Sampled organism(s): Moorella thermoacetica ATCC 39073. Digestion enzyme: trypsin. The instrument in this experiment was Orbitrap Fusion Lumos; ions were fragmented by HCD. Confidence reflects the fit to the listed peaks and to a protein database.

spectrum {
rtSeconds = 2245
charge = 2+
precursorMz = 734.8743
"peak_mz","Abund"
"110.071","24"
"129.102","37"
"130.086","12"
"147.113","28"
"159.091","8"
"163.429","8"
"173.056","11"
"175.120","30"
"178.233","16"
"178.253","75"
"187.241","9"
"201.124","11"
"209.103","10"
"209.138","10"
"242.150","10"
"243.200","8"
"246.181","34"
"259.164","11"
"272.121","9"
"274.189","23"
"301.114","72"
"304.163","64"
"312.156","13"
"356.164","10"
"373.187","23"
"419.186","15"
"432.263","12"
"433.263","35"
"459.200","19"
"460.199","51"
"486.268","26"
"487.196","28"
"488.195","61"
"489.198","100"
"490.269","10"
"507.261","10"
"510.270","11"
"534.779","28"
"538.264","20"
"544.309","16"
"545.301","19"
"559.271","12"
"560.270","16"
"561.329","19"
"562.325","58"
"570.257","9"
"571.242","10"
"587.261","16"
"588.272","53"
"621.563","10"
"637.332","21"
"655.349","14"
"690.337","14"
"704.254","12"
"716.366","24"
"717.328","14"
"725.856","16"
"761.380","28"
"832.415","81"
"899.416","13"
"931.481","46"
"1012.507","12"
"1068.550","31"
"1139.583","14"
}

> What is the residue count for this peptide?
It contains 14 residues.

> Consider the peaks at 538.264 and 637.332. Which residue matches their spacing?
Measured gap 99.068 versus residue mass 99.068: a match to valine (V).

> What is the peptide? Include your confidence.
1) ESIAHVASIAAN[Deamidated]ER - confident

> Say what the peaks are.
mz,ion
175.120,y1
304.163,y2
419.186,y3
761.380,y7
832.415,y8
931.481,y9
1068.550,y10
534.779,y10++
1139.583,y11
538.264,b5
637.332,b6
490.269,b10++
312.156,b3-H2O
510.270,a5
725.856,precursor-H2O++
110.071,immonium H

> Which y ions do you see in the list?
y1, y2, y3, y7, y8, y9, y10 and y11.

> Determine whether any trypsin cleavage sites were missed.
The peptide contains none.

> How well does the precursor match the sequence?
Referenced to the computed m/z of 734.8732, the error is +1.5 ppm.

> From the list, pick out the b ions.
b5, b6 and b10.